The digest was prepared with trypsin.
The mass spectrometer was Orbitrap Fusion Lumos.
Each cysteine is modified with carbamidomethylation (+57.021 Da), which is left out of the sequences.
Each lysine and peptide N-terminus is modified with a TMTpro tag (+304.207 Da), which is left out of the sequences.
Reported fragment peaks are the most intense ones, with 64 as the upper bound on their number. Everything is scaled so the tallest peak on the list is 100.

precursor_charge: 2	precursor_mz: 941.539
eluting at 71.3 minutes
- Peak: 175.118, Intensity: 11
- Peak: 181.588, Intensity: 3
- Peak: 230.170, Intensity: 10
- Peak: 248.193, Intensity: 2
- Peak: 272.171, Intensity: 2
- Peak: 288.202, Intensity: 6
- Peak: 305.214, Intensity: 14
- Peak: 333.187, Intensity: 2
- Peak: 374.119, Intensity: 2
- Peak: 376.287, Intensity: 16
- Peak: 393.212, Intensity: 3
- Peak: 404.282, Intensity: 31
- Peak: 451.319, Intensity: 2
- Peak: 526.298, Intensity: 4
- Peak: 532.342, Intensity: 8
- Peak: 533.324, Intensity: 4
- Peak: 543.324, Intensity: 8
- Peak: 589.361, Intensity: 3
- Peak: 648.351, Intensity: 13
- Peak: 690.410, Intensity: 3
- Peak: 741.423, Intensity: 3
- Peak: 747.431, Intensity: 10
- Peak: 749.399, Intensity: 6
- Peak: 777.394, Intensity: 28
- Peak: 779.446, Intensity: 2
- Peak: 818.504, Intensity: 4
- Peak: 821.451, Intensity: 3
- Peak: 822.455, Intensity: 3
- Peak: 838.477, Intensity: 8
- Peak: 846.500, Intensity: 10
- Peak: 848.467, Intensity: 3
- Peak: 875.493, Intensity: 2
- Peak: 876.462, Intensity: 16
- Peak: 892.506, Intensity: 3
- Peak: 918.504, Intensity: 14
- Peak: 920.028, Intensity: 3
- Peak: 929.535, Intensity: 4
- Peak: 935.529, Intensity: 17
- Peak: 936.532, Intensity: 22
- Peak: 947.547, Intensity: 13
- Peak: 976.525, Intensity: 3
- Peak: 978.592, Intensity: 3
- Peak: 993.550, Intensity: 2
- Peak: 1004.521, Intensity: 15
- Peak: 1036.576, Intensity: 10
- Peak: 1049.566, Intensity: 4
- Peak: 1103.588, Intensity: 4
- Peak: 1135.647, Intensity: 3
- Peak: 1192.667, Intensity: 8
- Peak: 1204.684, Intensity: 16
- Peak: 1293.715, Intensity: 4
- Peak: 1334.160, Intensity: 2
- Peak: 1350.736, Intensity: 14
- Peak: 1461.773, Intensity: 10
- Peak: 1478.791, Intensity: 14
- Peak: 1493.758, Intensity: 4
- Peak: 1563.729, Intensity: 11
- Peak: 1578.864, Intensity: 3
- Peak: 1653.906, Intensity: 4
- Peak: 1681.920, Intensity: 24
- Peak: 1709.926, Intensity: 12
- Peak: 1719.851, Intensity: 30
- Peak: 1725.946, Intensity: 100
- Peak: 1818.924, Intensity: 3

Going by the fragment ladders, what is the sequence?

In neutral form, the 2+ precursor at m/z 941.539 has a mass of 1881.063 Da.

From a start of water plus a proton (19.018), the y ions read from the C-terminal end:
y1 175.118: +156.100 = R
y3 333.187: +158.069 = a gap that may be A + S, or G + T (this step gives no order)
y5 543.324: +210.137 = a gap that may be L/I + P (this step gives no order)
y7 741.423: +198.099 = a gap that may be P + T (this step gives no order)
y8 838.477: +97.054 = P
y9 935.529: +97.052 = P
y10 1036.576: +101.047 = T
y11 1135.647: +99.071 = V
y12 1192.667: +57.020 = G
y13 1293.715: +101.048 = T
y14 1350.736: +57.021 = G
y15 1478.791: +128.055 = Q
Last y ion to MH+: 403.28 = V with the terminal +304.21

Take a proton (1.007) as the start and read the b series from the N-terminus:
b1 404.282: +403.275 = V with the terminal +304.21
b2 532.342: +128.060 = Q
b3 589.361: +57.019 = G
b4 690.410: +101.049 = T
b5 747.431: +57.021 = G
b6 846.500: +99.069 = V
b7 947.547: +101.047 = T

Reading, N- to C-terminus: VQGTGVTPP[198.099][210.137][158.069]R (unresolved stretches are given as masses).

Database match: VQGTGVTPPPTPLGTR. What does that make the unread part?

Gap 198.099 -> PT (198.100)
Gap 210.137 -> PL (210.137)
Gap 158.069 -> GT (158.069)
Total: 1881.064 Da calculated, 1881.063 Da from the precursor.

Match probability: 0.99
Marked peaks: 175.12 is y1+, 333.19 is y3+, 543.32 is y5+, 741.42 is y7+, 838.48 is y8+, 935.53 is y9+, 1036.58 is y10+, 1135.65 is y11+, 1192.67 is y12+, 1293.72 is y13+, 1350.74 is y14+, 1478.79 is y15+, 404.28 is b1+, 532.34 is b2+, 589.36 is b3+, 690.41 is b4+, 747.43 is b5+, 846.50 is b6+, 947.55 is b7+, 526.30 is y5-NH3+, 821.45 is y8-NH3+, 918.50 is y9-NH3+, 1461.77 is y15-NH3+, 929.54 is b7-H2O+, 376.29 is a1+, 818.50 is a6+, 393.21 is int TPPP, 305.21 is whole tag, 822.46 is y8-NH3+ isotope
Likely also present: VEDEVQVPECEPEKEEIR, 3+, precursor 941.48. Ions: 288.20 is y2+, 533.32 is b2+, 648.35 is b3+, 777.39 is b4+, 876.46 is b5+, 978.59 is y5+, 1004.52 is b6+, 1103.59 is b7+, 1204.68 is y7+, 1493.76 is y9+, 1719.85 is y11+, 1818.92 is y12+